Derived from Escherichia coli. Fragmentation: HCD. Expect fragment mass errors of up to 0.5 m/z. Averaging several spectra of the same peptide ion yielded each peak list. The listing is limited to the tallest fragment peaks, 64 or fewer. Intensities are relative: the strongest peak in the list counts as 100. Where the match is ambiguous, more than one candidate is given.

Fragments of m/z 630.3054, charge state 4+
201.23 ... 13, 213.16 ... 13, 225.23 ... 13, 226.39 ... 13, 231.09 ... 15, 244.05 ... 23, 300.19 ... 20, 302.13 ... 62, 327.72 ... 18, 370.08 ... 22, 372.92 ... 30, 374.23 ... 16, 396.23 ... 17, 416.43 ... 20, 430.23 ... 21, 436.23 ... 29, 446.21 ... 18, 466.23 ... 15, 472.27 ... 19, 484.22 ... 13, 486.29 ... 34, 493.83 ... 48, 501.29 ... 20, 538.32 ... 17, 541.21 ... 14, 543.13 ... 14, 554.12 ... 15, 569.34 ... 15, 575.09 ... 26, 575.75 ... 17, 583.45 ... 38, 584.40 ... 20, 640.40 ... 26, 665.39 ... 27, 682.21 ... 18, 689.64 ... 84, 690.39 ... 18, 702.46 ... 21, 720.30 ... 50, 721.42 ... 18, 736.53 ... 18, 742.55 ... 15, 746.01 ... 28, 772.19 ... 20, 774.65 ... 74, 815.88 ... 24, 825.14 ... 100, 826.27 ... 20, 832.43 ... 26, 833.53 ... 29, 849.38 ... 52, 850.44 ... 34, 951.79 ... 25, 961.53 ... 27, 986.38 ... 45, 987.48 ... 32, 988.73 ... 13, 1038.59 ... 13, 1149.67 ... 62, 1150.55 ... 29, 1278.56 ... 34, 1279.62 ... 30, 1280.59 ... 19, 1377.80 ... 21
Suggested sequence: LADDALN[+0.9840]GVTGLVEYHEHFNRF - highly likely or LADDALNGVTGLVEYHEHFN[+0.9840]RF - less likely
The fragments leave the site open.
Modified residues: deamidation on N7
Calculated monoisotopic mass: 2517.1925 Da
Explained intensity: 46%
Cleavages seen: 12 of 21
Protein: Uncharacterized N-acetyltransferase YhbS (yhbS, P63417)
Explained peaks for the leading candidate: 825.14 [y13++] | 774.65 [y12++] | 1149.67 [y8] | 849.38 [y6] | 720.30 [y5] | 493.83 [y7++] | 986.38 [y7] | 583.45 [y4 or y14+++] | 1278.56 [y9] | 486.29 [b5] | 850.44 [y6 M+1] | 987.48 [y7 M+1] | 1279.62 [y9 M+1] | 436.23 [y3] | 1150.55 [y8 M+1] | 746.01 [y11++] | 832.43 [y6-NH3] | 1377.80 [y10] | 300.19 [b3] | 721.42 [y5 M+1]